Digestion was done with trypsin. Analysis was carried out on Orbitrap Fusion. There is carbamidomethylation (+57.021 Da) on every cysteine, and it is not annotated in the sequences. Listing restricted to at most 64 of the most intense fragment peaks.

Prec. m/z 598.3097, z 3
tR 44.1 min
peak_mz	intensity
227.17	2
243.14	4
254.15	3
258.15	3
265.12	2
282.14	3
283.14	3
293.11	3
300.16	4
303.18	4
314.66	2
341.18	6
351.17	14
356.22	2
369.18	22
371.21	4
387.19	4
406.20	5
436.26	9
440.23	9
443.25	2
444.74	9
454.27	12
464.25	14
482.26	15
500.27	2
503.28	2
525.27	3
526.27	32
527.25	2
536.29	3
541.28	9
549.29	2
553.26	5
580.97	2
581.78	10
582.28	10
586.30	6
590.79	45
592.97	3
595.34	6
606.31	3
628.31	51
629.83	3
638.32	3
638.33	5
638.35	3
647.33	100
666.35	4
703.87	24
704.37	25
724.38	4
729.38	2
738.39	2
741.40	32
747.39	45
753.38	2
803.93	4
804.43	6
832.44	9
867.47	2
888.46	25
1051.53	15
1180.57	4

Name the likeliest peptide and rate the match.
EGLSILEYFISTHGAR
Probability correct: 0.99

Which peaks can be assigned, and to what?
- int(IL), 227.17
- b3-H2O, 282.14
- int(EY), 293.11
- b3, 300.16
- y3, 303.18
- y6 2+, 314.66
- int(ILE), 356.22
- b4-H2O, 369.18
- y7 2+, 371.21
- b4, 387.19
- int(LEY), 406.20
- y4, 440.23
- int(SILE), 443.25
- y8 2+, 444.74
- b5-H2O, 482.26
- b5, 500.27
- y9 2+, 526.27
- y14 3+, 536.29
- y5, 541.28
- int(LEYF), 553.26
- y10-H2O 2+, 581.78
- y10-NH3 2+, 582.28
- y10 2+, 590.79
- b6-H2O, 595.34
- y6, 628.31
- y11-H2O 2+, 638.33
- y11 2+, 647.33
- y12 2+, 703.87
- y12 2+ isotope, 704.37
- b7-H2O, 724.38
- y13-H2O 2+, 738.39
- y7, 741.40
- y13 2+, 747.39
- y14 2+, 803.93
- y14 2+ isotope, 804.43
- y15 2+, 832.44
- y8, 888.46
- y9, 1051.53
- y10, 1180.57